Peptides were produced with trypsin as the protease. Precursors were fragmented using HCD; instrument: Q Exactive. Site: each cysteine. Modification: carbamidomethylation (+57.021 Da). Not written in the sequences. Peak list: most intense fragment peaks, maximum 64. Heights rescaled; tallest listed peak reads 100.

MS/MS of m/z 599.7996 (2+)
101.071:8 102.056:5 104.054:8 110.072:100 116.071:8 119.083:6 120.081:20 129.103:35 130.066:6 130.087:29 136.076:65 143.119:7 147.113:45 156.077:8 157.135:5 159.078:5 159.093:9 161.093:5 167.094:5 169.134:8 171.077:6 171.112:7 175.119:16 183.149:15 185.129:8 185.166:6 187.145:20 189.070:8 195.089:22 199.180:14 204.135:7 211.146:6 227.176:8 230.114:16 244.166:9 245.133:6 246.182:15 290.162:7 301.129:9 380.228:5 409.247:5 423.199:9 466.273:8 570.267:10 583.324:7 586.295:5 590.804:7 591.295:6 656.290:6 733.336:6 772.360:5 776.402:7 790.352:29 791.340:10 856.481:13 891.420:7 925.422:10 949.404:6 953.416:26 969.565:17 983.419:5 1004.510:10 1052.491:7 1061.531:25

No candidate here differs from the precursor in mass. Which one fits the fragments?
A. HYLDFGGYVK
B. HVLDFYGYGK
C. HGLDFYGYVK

Result: C, HGLDFYGYVK. Matched ions (b and y): 10 for A, 4 for B and 15 for C.

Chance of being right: 0.99
Ion assignments: imm. H = 110.072; imm. Y = 136.076; y1 = 147.113; y1-H2O = 129.103; y1-NH3 = 130.087; b7 = 790.352; b8 = 953.416; y9 = 1061.531; b2 = 195.089; imm. F = 120.081; y2 = 246.182; a8 = 925.422; y8 = 1004.510; b5 = 570.267; b4 = 423.199; y4 = 466.273; b3-H2O = 290.162; y7 = 891.420; b9 = 1052.491; int. GL = 171.112; y6 = 776.402; int. GL-CO = 143.119; b6 = 733.336; a2 = 167.094; y3 = 409.247